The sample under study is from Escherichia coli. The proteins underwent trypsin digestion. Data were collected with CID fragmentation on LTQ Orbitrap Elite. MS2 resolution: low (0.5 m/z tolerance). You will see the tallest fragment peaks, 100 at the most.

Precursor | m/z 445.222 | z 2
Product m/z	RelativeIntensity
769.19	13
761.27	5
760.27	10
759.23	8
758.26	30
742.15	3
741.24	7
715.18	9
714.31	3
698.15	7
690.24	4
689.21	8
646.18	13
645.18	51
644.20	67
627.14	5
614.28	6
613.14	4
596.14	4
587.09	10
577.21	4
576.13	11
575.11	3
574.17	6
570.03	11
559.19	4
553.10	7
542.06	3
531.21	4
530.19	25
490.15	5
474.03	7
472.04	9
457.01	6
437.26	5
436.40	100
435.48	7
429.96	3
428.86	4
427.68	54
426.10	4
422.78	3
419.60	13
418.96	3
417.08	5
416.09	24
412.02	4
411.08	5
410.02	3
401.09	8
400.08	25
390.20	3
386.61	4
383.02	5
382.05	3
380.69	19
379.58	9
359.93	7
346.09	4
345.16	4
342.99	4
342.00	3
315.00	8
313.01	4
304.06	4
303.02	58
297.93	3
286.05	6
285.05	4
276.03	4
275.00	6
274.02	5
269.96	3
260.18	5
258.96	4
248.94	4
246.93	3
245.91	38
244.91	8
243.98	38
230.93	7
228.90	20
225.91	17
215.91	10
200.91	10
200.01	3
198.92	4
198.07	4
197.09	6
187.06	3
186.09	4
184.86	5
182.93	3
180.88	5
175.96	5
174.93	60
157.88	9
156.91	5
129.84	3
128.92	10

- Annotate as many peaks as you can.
  174.93 y1; 303.02 y2; 416.09 y3; 530.19 y4; 644.20 y5; 758.26 y6; 379.58 y6++; 245.91 b2; 359.93 b3; 474.03 b4; 587.09 b5; 715.18 b6; 157.88 y1-NH3; 285.05 y2-H2O; 286.05 y2-NH3; 627.14 y5-NH3; 741.24 y6-NH3; 228.90 b2-NH3; 342.00 b3-H2O; 342.99 b3-NH3; 457.01 b4-NH3; 570.03 b5-NH3; 698.15 b6-NH3; 436.40 p-H2O++; 417.08 y3 13C; 531.21 y4 13C; 742.15 y6-NH3 13C; 759.23 y6 13C

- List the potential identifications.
  MNNNLQR (confident, 99%)

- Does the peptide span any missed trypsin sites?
  Zero.

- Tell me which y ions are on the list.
  y1, y2, y3, y4, y5 and y6.

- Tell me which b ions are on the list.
  b2, b3, b4, b5 and b6.